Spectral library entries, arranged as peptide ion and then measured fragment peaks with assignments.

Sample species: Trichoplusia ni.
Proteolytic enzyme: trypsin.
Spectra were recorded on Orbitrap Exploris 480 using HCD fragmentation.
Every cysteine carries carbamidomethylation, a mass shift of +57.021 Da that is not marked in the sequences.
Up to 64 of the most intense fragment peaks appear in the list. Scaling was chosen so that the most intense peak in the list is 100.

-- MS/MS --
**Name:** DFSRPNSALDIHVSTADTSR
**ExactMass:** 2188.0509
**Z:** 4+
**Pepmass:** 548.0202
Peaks
[120.082, 33%] <immonium F>
[130.066, 4%]
[166.062, 4%]
[172.077, 3%]
[175.088, 15%]
[175.120, 5%] <y1>
[190.088, 7%]
[209.141, 7%] <internal HV-CO>
[217.098, 8%]
[218.083, 2%]
[223.157, 3%] <internal IH-CO>
[227.115, 6%]
[229.120, 2%] <internal LD>
[234.125, 2%]
[235.109, 100%] <a2>
[237.136, 7%] <internal HV>
[244.143, 4%] <y2-H2O>
[251.152, 13%] <internal IH>
[262.153, 2%] <y2>
[263.104, 6%] <b2>
[350.220, 5%] <internal IHV>
[363.201, 16%] <y3>
[366.180, 5%] <internal DIH>
[393.683, 3%] <b7-H2O++>
[421.215, 3%]
[455.241, 3%] <internal SRPN>
[478.230, 8%] <y4>
[479.266, 4%] <internal LDIH>
[487.242, 20%] <y9++>
[506.241, 2%] <b4>
[532.290, 4%]
[534.781, 2%] <y10-H2O++>
[542.275, 4%]
[543.784, 11%] <y10++>
[546.287, 19%]
[578.335, 3%]
[595.819, 4%]
[598.289, 2%] <internal PNSALD>
[601.297, 5%] <y11++>
[613.309, 4%]
[636.997, 3%]
[637.328, 5%]
[642.997, 23%] <y18+++>
[650.315, 13%] <y6>
[657.841, 9%] <y12++>
[693.863, 2%]
[717.337, 4%] <b6>
[719.339, 3%] <y7-H2O>
[737.348, 73%] <y7>
[754.395, 2%]
[769.438, 2%]
[776.377, 2%] <a7>
[782.897, 2%]
[783.395, 3%]
[786.363, 3%] <b7-H2O>
[804.368, 4%] <b7>
[818.408, 2%] <y8-H2O>
[824.406, 2%]
[836.417, 56%] <y8>
[841.422, 45%]
[875.407, 3%] <b8>
[954.507, 31%]
[973.478, 13%] <y9>
[988.492, 3%] <b9>
Confidence: near certain, 99%